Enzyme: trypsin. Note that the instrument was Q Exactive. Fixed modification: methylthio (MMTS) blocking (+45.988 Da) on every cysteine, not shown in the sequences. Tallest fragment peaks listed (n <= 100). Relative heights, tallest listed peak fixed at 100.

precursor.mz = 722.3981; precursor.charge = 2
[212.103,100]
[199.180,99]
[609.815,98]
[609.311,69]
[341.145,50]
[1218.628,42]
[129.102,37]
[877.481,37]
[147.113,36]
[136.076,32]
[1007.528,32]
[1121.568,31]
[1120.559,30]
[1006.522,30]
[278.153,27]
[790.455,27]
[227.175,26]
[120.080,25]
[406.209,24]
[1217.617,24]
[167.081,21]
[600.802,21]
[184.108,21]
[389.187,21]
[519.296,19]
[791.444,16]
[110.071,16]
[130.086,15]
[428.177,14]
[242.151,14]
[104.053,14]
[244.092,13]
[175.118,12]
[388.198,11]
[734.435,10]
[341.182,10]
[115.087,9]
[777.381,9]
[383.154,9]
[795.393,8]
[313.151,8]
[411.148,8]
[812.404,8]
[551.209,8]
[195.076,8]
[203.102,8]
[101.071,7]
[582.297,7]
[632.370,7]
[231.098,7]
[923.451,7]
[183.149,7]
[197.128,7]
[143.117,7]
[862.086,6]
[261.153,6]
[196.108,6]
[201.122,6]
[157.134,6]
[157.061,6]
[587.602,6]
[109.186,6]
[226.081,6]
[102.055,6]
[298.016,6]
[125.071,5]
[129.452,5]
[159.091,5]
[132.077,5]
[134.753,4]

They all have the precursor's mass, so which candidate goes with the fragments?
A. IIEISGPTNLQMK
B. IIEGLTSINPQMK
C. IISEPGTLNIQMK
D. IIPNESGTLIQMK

Answer: D, IIPNESGTLIQMK.

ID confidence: 0.99
Peak identities: 101.071 (immonium Q); 102.055 (immonium E); 104.053 (immonium M); 129.102 (y1-H2O); 130.086 (y1-NH3); 147.113 (y1); 184.108 (internal-PN-CO); 199.180 (a2); 212.103 (internal-PN); 226.081 (internal-NE-H2O); 227.175 (b2); 242.151 (internal-IQ); 244.092 (internal-NE); 278.153 (y2); 341.145 (internal-PNE); 388.198 (y3-H2O); 389.187 (y3-NH3); 406.209 (y3); 428.177 (internal-PNES); 519.296 (y4); 600.802 (y11-NH3^2); 609.311 (y11^2); 609.815 (y11^2 M+1); 632.370 (y5); 790.455 (y7); 795.393 (b8-NH3); 812.404 (b8); 877.481 (y8); 1006.522 (y9); 1007.528 (y9 M+1); 1120.559 (y10); 1121.568 (y10 M+1); 1217.617 (y11)